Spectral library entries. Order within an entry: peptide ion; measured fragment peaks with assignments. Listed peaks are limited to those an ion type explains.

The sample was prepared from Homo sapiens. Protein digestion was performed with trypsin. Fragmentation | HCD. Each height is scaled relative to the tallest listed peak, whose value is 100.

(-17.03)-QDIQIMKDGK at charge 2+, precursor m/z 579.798
129.103, 36.8 [y1-H2O] | 130.087, 3.1 [y1-NH3] | 147.113, 9.4 [y1] | 186.124, 18.2 [y2-H2O]
187.109, 2.2 [y2-NH3] | 204.135, 100.0 [y2] | 242.150, 17.2 [IQ internal] | 260.143, 2.9 [MK internal]
301.146, 2.5 [y3-H2O] | 312.156, 27.9 [a3] | 319.163, 22.5 [y3] | 340.151, 30.3 [b3]
357.178, 11.0 [DIQ internal] | 375.174, 3.5 [MKD internal] | 401.715, 2.8 [y7-NH3²⁺] | 410.222, 2.3 [y7²⁺]
429.247, 9.0 [y4-H2O] | 440.214, 2.6 [a4] | 447.259, 26.7 [y4] | 450.200, 2.5 [b4-H2O]
466.769, 2.7 [y8²⁺] | 468.211, 57.5 [b4] | 488.257, 2.7 [IMKD internal] | 560.291, 10.6 [y5-H2O]
673.367, 8.0 [y6-H2O] | 691.383, 37.9 [y6] | 802.421, 11.8 [y7-NH3] | 937.448, 2.8 [b8-H2O]
955.455, 56.3 [b8] | 1012.479, 3.4 [b9]
Estimated confidence: 0.99

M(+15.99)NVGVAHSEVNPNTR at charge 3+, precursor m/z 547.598
110.071, 32.0 [immonium H] | 175.120, 5.9 [y1] | 198.087, 9.5 [b2-CH4SO] | 262.086, 11.4 [b2]
361.155, 34.1 [b3] | 487.263, 70.7 [y4] | 526.267, 33.6 [precursor-CH4SO³⁺] | 527.259, 14.9 [y9²⁺]
527.759, 15.8 [y9²⁺ iso1] | 562.773, 15.7 [y10²⁺] | 601.309, 40.3 [y5] | 631.816, 19.3 [y12-H2O²⁺]
640.822, 100.0 [y12²⁺] | 690.355, 34.7 [y13²⁺] | 700.373, 11.9 [y6] | 829.416, 34.2 [y7]
916.452, 51.6 [y8]
Estimated confidence: 0.99

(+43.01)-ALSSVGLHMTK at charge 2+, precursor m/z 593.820
110.071, 64.7 [immonium H] | 115.050, 60.5 [b1] | 129.102, 22.7 [y1-H2O] | 130.086, 18.3 [y1-NH3]
147.076, 6.8 [SS-CO internal] | 147.113, 31.7 [y1] | 157.061, 5.5 [SS-H2O internal] | 159.113, 16.2 [SV-CO internal]
173.129, 12.9 [LS-CO internal] | 175.071, 7.8 [SS internal] | 183.113, 12.6 [LS-H2O internal] | 187.108, 7.2 [SV internal]
200.139, 21.1 [a2] | 201.123, 14.1 [LS internal] | 228.134, 100.0 [b2] | 230.150, 6.7 [y2-H2O]
241.112, 9.0 [HM-CO internal] | 244.129, 5.2 [SVG internal] | 248.161, 31.4 [y2] | 251.150, 8.2 [LH internal]
269.107, 54.4 [HM internal] | 287.172, 4.3 [a3] | 297.156, 38.0 [b3-H2O] | 308.172, 62.1 [GLH internal]
315.167, 16.2 [b3] | 331.162, 10.9 [SSVG internal] | 361.191, 4.5 [y3-H2O] | 370.155, 12.9 [HMT internal]
379.201, 38.4 [y3] | 382.191, 6.8 [LHM internal] | 384.188, 19.4 [b4-H2O] | 407.240, 12.7 [VGLH internal]
439.212, 24.4 [GLHM internal] | 483.259, 5.0 [b5-H2O] | 498.250, 17.2 [y4-H2O] | 516.260, 78.7 [y4]
629.345, 15.2 [y5] | 668.357, 7.9 [y6-H2O] | 686.366, 95.6 [y6] | 767.426, 4.5 [y7-H2O]
785.436, 37.7 [y7] | 854.458, 7.3 [y8-H2O] | 872.468, 50.8 [y8] | 941.488, 15.4 [y9-H2O]
959.499, 91.2 [y9] | 1072.583, 9.2 [y10]
Estimated confidence: 0.99

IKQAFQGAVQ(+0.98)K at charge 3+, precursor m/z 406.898
120.081, 100.0 [immonium F] | 129.102, 77.6 [y1-H2O] | 130.086, 17.6 [y1-NH3] | 147.113, 25.4 [y1]
228.134, 28.0 [GAV internal] | 242.186, 7.0 [b2] | 257.123, 2.2 [QGA internal] | 258.144, 54.3 [y2-H2O]
276.155, 22.2 [y2] | 328.200, 6.4 [KQA internal] | 347.170, 8.6 [QAF internal] | 353.218, 5.3 [b3-NH3]
356.192, 17.1 [QGAV internal] | 357.177, 3.2 [GAVQ(+0.98) internal] | 370.245, 2.4 [b3] | 375.223, 14.3 [y3]
424.259, 5.0 [b4-NH3] | 441.284, 11.5 [b4] | 446.256, 9.6 [y4] | 475.265, 7.8 [KQAF internal]
503.282, 60.1 [y5] | 544.791, 2.5 [y10-NH3²⁺] | 545.289, 3.3 [y10-NH3²⁺ iso1] | 553.304, 10.0 [y10²⁺]
614.313, 33.2 [y6-NH3] | 631.340, 14.9 [y6] | 778.406, 5.8 [y7] | 849.446, 8.1 [y8]
960.474, 5.4 [y9-NH3]
Estimated confidence: 0.90
Alternative assignments: IKQAFQ(+0.98)GAVQK (prob. 0.05)